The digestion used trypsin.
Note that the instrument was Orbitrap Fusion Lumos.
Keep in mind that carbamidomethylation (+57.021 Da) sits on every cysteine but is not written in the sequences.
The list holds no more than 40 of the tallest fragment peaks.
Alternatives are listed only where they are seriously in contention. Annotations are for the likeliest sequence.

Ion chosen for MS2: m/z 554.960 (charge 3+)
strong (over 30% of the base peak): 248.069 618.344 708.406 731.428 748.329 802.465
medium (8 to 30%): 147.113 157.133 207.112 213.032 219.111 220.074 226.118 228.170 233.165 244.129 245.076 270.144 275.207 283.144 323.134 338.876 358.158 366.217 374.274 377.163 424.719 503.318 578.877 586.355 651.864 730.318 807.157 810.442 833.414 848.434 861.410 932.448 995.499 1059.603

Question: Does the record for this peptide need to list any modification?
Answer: No, nothing to report.

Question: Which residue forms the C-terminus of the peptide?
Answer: K = lysine.

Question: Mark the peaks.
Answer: 147.113: y1 +K; 275.207: y2 +K; 374.274: y3 +V; 503.318: y4 +E; 618.344: y5 +D; 731.428: y6 +I; 366.217: y6^2; 802.465: y7 +A; 1059.603: y10 +SGI; 651.864: y12^2 +DK; 708.406: y13^2 +L; 248.069: b2 +SC; 748.329: b7; 861.410: b8 +I; 932.448: b9 +A; 730.318: b7-H2O; 220.074: a2; 833.414: a8; 228.170: int(VK); 244.129: int(DK); 245.076: int(DE); 358.158: int(IDE)

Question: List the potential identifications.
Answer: SCLDKSGIAIDEVKK
Conf.: 99%

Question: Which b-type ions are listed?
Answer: b2, b7, b8 and b9.

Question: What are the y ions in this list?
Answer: y1, y2, y3, y4, y5, y6, y7, y10, y12 and y13.

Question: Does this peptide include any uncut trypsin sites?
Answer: 2, on the C-terminal side of K5 and K14.

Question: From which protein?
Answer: Beta-ketoacyl-acyl-carrier-protein synthase I (Fjoh_0446, A5FMT1), residues 251 to 265.